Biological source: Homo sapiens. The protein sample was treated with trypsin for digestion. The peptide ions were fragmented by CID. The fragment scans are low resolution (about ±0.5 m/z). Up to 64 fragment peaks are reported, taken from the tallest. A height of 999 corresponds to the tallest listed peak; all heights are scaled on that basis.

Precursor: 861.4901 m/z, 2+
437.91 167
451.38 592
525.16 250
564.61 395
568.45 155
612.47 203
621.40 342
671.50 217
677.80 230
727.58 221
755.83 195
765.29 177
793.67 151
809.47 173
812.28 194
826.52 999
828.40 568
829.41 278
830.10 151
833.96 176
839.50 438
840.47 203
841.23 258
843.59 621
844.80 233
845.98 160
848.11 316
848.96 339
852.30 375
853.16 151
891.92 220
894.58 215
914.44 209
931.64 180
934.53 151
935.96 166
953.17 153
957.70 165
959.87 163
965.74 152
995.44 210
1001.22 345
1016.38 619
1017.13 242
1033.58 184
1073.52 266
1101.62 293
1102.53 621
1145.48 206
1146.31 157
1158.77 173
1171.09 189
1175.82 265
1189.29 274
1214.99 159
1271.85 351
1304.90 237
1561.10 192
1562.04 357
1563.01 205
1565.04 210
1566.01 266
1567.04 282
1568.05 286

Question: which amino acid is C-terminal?
Lysine (K)

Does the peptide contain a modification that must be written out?
Yes, namely a TMTpro tag on the N-terminus and a TMTpro tag on K9.

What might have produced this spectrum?
[TMTpro]-LESMETYLK[TMTpro] (near certain, 99%)

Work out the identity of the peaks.
451.38 is y1, 828.40 is y4, 564.61 is y2, 852.30 is prec-H2O++, 1271.85 is b8, 829.41 is y4 M+1, 1175.82 is y7, 1304.90 is y8, 727.58 is y3, 894.58 is b5, 1158.77 is b7, 957.70 is y5

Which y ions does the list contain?
y1, y2, y3, y4, y5, y7 and y8.